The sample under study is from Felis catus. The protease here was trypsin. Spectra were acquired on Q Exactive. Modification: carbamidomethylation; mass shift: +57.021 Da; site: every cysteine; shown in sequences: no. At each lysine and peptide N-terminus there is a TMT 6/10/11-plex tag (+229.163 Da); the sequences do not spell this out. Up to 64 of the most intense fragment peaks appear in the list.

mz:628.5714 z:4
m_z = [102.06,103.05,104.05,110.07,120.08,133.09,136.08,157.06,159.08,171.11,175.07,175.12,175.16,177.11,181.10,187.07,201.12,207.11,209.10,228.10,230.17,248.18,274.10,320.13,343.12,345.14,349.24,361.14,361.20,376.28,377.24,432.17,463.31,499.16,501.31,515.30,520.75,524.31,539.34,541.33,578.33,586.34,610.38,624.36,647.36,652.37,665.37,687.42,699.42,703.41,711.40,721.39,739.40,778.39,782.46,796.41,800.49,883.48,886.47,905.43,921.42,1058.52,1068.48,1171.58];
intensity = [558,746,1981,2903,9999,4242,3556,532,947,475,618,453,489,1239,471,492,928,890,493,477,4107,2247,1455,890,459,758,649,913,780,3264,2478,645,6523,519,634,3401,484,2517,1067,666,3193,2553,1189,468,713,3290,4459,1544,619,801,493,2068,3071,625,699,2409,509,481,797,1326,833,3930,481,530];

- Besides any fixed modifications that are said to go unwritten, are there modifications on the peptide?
  Yes. To be listed: deamidation on N17.

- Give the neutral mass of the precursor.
  Using (m/z − 1.00728) × 4, the mass is 2510.256 Da.

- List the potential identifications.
  FFQSFGDLSSADAIMSN(+0.98)SK 0.99

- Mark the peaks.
  y(1) = 376.28, y(2) = 463.31, y(3) = 578.33, y(4) = 665.37, y(5) = 796.41, b(1) = 377.24, b(2) = 524.31, b(3) = 652.37, b(4) = 739.40, b(5) = 886.47, b(7) = 1058.52, y(4)-H2O = 647.36, b(4)-H2O = 721.39, a(1) = 349.24, a(4) = 711.40, internal SS-H2O = 157.06, internal SA = 159.08, internal SS = 175.07, internal AD = 187.07, internal LS = 201.12, internal SAD = 274.10, internal FGD = 320.13, internal SADA = 345.14, internal SSAD = 361.14, imm M = 104.05, imm F = 120.08, intact tag = 230.17